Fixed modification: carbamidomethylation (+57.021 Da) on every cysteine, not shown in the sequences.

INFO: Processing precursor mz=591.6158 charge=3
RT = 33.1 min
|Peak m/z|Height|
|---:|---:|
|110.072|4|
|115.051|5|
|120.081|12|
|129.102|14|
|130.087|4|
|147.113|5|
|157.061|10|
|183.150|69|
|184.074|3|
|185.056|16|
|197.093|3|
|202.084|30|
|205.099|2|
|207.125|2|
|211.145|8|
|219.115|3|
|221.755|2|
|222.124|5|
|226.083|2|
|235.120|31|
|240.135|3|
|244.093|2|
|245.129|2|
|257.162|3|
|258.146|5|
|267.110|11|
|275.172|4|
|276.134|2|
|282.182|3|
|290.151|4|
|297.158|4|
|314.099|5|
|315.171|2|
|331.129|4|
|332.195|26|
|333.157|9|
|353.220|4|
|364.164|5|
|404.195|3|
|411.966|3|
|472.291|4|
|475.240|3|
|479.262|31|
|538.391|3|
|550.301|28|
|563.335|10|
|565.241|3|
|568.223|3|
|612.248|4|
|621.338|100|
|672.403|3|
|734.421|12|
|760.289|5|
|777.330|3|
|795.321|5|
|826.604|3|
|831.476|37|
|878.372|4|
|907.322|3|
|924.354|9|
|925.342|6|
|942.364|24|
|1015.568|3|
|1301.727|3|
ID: SNEPHETM[Oxidation]PIAAFGQK [99%]
PTMs: oxidation on M8
Molecular formula: C76H117N21O26S
Monoisotopic mass: 1771.8199 Da
Error: +3.2 ppm
Fragment ions:
- immonium H, 110.072
- immonium F, 120.081
- y1-18, 129.102
- y1-17, 130.087
- y1, 147.113
- int. PI-28, 183.150
- b2-18, 184.074
- b2-17, 185.056
- b2, 202.084
- int. FG, 205.099
- int. PH-28, 207.125
- int. PI, 211.145
- int. AF, 219.115
- int. NE-18, 226.083
- int. PH, 235.120
- y4(2+), 240.135
- int. NE, 244.093
- y2-18, 257.162
- y2-17, 258.146
- int. HE, 267.110
- y2, 275.172
- int. AFG, 276.134
- int. PIA, 282.182
- int. AAF, 290.151
- b3-17, 314.099
- y3-17, 315.171
- b3, 331.129
- y3, 332.195
- int. FGQ, 333.157
- int. PIAA, 353.220
- int. EPH, 364.164
- int. AFGQ, 404.195
- y4, 479.262
- y5, 550.301
- b5, 565.241
- int. PHETM[Oxidation], 612.248
- y6, 621.338
- y7, 734.421
- b7-18, 777.330
- b7, 795.321
- y8, 831.476
- b8-64, 878.372
- b8-18, 924.354
- b8-17, 925.342
- b8, 942.364
- y10-64, 1015.568

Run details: Species sampled: Homo sapiens. Which fragmentation method? HCD.